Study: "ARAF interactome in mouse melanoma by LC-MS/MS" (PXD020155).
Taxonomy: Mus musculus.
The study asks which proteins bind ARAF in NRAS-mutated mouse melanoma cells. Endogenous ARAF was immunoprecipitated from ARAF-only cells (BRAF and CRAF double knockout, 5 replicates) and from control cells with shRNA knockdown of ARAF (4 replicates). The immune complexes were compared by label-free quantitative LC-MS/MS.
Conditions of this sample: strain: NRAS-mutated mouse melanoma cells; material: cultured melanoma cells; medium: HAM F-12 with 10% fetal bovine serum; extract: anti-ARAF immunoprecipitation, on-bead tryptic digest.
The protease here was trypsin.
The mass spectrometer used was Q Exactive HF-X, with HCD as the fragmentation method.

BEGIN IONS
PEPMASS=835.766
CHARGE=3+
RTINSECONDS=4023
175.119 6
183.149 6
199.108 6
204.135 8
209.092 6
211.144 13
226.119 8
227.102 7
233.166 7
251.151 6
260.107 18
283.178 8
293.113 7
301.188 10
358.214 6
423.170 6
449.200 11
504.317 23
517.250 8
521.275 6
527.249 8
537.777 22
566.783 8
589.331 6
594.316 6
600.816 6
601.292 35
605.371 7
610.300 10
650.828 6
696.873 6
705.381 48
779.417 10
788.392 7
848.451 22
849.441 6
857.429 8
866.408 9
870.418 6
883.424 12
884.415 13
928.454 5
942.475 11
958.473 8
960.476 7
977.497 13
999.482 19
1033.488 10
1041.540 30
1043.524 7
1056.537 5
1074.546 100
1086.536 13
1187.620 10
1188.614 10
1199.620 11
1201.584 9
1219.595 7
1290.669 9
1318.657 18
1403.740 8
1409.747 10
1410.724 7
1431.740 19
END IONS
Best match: MQYPRQTQVSVLPEGGETPLFK
Certainty: 99%
Mods: none; Formula: C112H177N29O34S; Calculated mass: 2504.2733 Da; Matched intensity: 56%; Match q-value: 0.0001; From protein: Gelsolin (Gsn, P13020); Position in protein: 367-388; Taxon: Mus musculus; Measured neutral mass: 2504.276 Da; Order not shown by the fragments: M1-Q2, P4-Q8, G15-E17, L20-K22
Fragment annotation: [(183.149, "int. LP-CO"), (199.108, "int. TP"), (204.135, "y3^2"), (209.092, "int. PE-H2O"), (211.144, "int. LP"), (227.102, "int. PE"), (260.107, "b2"), (423.170, "b3"), (504.317, "y4"), (517.250, "b8^2"), (537.777, "y10^2"), (566.783, "b9^2"), (594.316, "y11^2"), (601.292, "b10-H2O^2"), (605.371, "y5"), (610.300, "b10^2"), (650.828, "b11-H2O^2"), (848.451, "y8"), (960.476, "y9-NH3"), (977.497, "y9"), (1033.488, "b8"), (1056.537, "y10-H2O"), (1074.546, "y10"), (1187.620, "y11"), (1188.614, "y11 13C"), (1201.584, "b10-H2O"), (1219.595, "b10"), (1290.669, "a11"), (1318.657, "b11"), (1403.740, "a12"), (1431.740, "b12")]
Likely also present: LFPLIQTMHSNLAGK/2 at m/z 835.46, with b3 358.214, y6 589.331, y8 857.429, y9 958.473, y10 1086.536, y11 1199.620